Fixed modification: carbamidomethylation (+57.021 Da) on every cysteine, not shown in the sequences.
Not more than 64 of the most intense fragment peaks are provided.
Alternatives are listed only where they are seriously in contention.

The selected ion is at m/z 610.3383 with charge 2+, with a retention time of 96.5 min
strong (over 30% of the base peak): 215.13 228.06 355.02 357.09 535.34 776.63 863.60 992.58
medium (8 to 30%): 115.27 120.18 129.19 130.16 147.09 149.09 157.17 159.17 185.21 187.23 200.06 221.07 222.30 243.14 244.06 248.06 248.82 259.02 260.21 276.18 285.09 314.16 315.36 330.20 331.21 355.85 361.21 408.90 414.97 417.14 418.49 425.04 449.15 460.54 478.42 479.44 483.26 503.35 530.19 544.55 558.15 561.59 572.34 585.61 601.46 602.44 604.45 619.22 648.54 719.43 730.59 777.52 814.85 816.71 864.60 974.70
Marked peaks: 115.27 = b1 | 120.18 = imm F | 129.19 = y1-H2O | 147.09 = y1 | 200.06 = a2 | 228.06 = b2 | 260.21 = y2 | 331.21 = y3 | 357.09 = b3 | 478.42 = y4 | 483.26 = b5-H2O | 535.34 = y5 | 572.34 = b6 | 601.46 = parent-H2O++ | 648.54 = y6 | 719.43 = y7 | 776.63 = y8 | 777.52 = y8 isotope | 863.60 = y9 | 864.60 = y9 isotope | 992.58 = y10
Candidates, best first:
* [Carbamyl]-ALESGALGFALK (confidence 0.85)
* none of these (confidence 0.15)
Modified residues: carbamylation on the N-terminus
Monoisotopic mass: 1218.6608 Da
Bonds covered: 11 of 11
Neutral mass: 1218.662 Da
Stretches of unproven order: none

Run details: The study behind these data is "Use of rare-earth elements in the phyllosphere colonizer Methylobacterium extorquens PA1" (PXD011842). Taxon: Methylorubrum extorquens PA1. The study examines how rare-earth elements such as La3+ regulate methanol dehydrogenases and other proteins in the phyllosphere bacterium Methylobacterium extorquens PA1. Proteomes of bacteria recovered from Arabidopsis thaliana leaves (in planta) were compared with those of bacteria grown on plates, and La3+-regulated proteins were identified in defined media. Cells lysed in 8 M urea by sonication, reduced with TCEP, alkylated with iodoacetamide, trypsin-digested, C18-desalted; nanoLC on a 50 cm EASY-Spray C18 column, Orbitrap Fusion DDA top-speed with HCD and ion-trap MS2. Conditions of this sample: strain: PA1; material: bacterial cells. Peptides were generated by digestion with trypsin. Acquisition details: instrument Orbitrap Fusion, fragmentation HCD. The fragment scans are low resolution (about ±0.5 m/z).